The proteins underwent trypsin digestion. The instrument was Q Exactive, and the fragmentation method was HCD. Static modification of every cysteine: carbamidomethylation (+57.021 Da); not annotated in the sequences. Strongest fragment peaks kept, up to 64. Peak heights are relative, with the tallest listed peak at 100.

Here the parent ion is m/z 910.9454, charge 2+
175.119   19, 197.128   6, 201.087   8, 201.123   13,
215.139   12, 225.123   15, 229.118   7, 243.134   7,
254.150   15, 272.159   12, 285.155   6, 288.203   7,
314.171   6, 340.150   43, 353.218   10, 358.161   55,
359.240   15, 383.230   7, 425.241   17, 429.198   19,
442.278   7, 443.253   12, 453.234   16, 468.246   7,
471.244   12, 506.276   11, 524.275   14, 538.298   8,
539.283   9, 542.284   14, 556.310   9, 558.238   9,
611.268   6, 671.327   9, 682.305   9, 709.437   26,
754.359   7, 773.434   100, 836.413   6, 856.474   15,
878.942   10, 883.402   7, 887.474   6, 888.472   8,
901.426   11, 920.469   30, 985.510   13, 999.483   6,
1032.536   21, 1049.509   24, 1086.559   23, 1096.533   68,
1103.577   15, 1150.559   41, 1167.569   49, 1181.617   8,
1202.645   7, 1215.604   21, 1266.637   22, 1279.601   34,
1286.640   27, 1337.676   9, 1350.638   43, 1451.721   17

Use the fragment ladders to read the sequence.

Precursor m/z 910.9454 at 2+ works out to 1819.876 Da neutral mass.

In the y series, reading runs from the C-terminus and begins at water plus a proton (19.018):
y1 175.119: +156.101 = R
y2 288.203: +113.084 = L/I
y3 359.240: +71.037 = A
y4 506.276: +147.036 = M(+15.99)
y 773.434: +267.158 = a gap that this step does not resolve
y 920.469: +147.035 = M(+15.99)
y 1049.509: +129.040 = E
y 1150.559: +101.050 = T
y 1279.601: +129.042 = E
y 1350.638: +71.037 = A
Subtracting the last y ion from MH+: 470.25 = a gap that this step does not resolve

b series | from N-terminus | start H+ (1.007):
b2 243.134: +242.127 = a mass that would fit E + L/I, or K + N
b3 358.161: +115.027 = D
b4 471.244: +113.083 = L/I
b5 542.284: +71.040 = A
b6 671.327: +129.043 = E

Reading, N- to C-terminus: [242.127]DLAETEM[Oxidation][267.158]M[Oxidation]ALR (unresolved stretches are given as masses). Leu and Ile weigh the same, so both are written L.

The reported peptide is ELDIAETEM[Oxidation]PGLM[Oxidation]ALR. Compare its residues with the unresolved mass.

EL weighs 242.127, for the gap of 242.127.
PGL weighs 267.158, for the gap of 267.158.
Peptide mass: 1819.870 Da (calculated).

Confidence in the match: 0.99
Fragment annotation: 175.119 (y1), 201.087 (int AE), 201.123 (int LD-CO), 215.139 (a2), 225.123 (b2-H2O), 229.118 (int LD), 243.134 (b2), 288.203 (y2), 314.171 (int IAE), 340.150 (b3-H2O), 358.161 (b3), 359.240 (y3), 429.198 (int DIAE), 442.278 (y4-CH4SO), 443.253 (a4), 453.234 (b4-H2O), 471.244 (b4), 506.276 (y4), 524.275 (b5-H2O), 542.284 (b5), 671.327 (b6), 709.437 (y7-CH4SO), 754.359 (b7-H2O), 773.434 (y7), 856.474 (y8-CH4SO), 878.942 (precursor-CH4SO(2+)), 883.402 (b8-H2O), 920.469 (y8), 985.510 (y9-CH4SO), 1049.509 (y9), 1086.559 (y10-CH4SO), 1150.559 (y10), 1215.604 (y11-CH4SO), 1279.601 (y11), 1286.640 (y12-CH4SO), 1350.638 (y12)
Looks chimeric with: GITVNAVAPGFIATDM[Oxidation]TK (2+, m/z 911.48): 272.159 (b3), 556.310 (b6), 611.268 (y5), 682.305 (y6), 999.483 (y9), 1096.533 (y10), 1167.569 (y11), 1266.637 (y12), 1337.676 (y13), 1451.721 (y14)